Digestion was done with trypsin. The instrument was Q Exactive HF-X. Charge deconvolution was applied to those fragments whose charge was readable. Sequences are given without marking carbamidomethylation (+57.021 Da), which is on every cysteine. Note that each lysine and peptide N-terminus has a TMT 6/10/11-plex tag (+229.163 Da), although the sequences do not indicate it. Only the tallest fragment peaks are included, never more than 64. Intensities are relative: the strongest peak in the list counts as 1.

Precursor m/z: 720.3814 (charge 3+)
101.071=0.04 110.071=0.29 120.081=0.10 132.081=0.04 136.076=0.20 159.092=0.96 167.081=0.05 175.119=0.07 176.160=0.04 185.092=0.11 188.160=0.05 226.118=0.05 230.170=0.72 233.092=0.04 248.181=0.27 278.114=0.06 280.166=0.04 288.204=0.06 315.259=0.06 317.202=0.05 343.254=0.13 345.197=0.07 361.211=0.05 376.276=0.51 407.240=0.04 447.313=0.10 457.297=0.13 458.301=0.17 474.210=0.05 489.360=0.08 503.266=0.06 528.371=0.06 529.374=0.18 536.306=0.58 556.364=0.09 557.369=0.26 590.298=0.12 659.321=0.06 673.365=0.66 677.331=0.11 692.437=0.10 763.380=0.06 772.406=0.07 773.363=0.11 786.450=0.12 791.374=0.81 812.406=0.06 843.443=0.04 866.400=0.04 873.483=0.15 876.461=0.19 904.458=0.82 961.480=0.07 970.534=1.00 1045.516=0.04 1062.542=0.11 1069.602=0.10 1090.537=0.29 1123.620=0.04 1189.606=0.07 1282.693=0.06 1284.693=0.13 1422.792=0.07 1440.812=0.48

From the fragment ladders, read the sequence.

The precursor ion at m/z 720.3814 carries charge 3+, so its neutral mass is 2158.122 Da.

Beginning at water plus a proton (19.018), read the y ions from the C-terminus:
y1 376.276: +357.258 = K(+229.16)
y2 536.306: +160.030 = C(+57.02)
y3 673.365: +137.059 = H
y4 786.450: +113.085 = L/I
y5 873.483: +87.033 = S
y6 970.534: +97.051 = P
y7 1069.602: +99.068 = V
Delta mass, final y ion to intact peptide (MH+): 1089.53 = an unresolved gap

b-ion series, N-terminus onward, starting at 1.007 (a proton):
b1 345.197: +344.190 = D with the terminal +229.16
b3 503.266: +158.069 = a gap that may be A + S, or G + T (this step gives no order)
b4 590.298: +87.032 = S
b5 677.331: +87.033 = S
b6 791.374: +114.043 = N
b7 904.458: +113.084 = L/I
b8 1090.537: +186.079 = W
b9 1189.606: +99.069 = V

These singly charged ions give only part of the sequence: D(158.069 Da)SSNLWVPSLHCK. Read L as L or I.

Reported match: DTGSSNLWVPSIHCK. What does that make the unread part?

158.069 Da is TG, whose residues add up to 158.069.
The peptide's calculated mass is 2158.125 Da.

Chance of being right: 0.99
Explained peaks:
* 110.071 = imm H
* 159.092 = imm W
* 167.081 = internal PS-H2O
* 185.092 = internal PS
* 230.170 = whole tag
* 317.202 = a1
* 345.197 = b1
* 376.276 = y1
* 503.266 = b3
* 536.306 = y2
* 590.298 = b4
* 659.321 = b5-H2O
* 673.365 = y3
* 677.331 = b5
* 763.380 = a6
* 773.363 = b6-H2O
* 786.450 = y4
* 791.374 = b6
* 873.483 = y5
* 876.461 = a7
* 904.458 = b7
* 970.534 = y6
* 1062.542 = a8
* 1069.602 = y7
* 1090.537 = b8
* 1189.606 = b9